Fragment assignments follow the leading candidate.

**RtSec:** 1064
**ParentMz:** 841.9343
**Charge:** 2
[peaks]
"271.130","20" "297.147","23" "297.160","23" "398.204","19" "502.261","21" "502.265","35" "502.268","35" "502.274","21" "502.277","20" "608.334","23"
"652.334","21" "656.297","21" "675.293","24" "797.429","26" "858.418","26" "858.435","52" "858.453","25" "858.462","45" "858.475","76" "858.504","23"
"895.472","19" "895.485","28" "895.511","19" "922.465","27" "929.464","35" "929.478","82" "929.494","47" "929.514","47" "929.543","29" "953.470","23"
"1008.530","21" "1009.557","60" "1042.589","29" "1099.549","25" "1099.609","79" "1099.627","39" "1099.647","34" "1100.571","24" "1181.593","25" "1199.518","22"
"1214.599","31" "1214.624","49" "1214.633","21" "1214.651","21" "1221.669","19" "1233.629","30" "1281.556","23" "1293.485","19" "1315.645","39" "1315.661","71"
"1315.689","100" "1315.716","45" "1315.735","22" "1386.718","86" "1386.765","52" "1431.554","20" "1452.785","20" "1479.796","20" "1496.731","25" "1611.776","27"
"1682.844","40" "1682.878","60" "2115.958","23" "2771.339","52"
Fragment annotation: 297.160 = b3; 398.204 = internal-PQAT; 502.274 = y4; 797.429 = y16-H2O++; 858.435 = y8; 929.478 = y9; 953.470 = b11; 1042.589 = y10; 1099.609 = y11; 1181.593 = b13; 1214.624 = y12; 1315.661 = y13; 1386.718 = y14; 1496.731 = y15-H2O; 1611.776 = y16; 1682.844 = precursor
Sequence: APQATDGLAGALDARQQ - confident, 99%
PTMs: none; Formula: C69H115N23O26; Theoretical neutral mass: 1681.8384 Da; Bond coverage: 10 of 16; Observed mass: 1681.854 Da; Order not fixed by the main ion series: P2-Q3, G10-A11, L12-D13, A14-Q17

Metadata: Source organism: Homo sapiens. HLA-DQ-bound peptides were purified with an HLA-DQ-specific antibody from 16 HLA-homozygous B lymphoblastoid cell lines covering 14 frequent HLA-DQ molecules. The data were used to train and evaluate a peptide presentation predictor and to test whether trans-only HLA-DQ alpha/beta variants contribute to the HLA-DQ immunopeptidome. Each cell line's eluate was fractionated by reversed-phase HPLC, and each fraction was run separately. The sample: run type: fraction series; strain: IHW09075; material: HLA-homozygous B lymphoblastoid cells; medium: RPMI with 15% fetal bovine serum and sodium pyruvate; extract: HLA-DQ-bound peptides (SPVL3 antibody affinity eluate); fraction: RP-HPLC fraction 19. Digestion protocol: none (no protease). The spectra were recorded on TripleTOF 5600.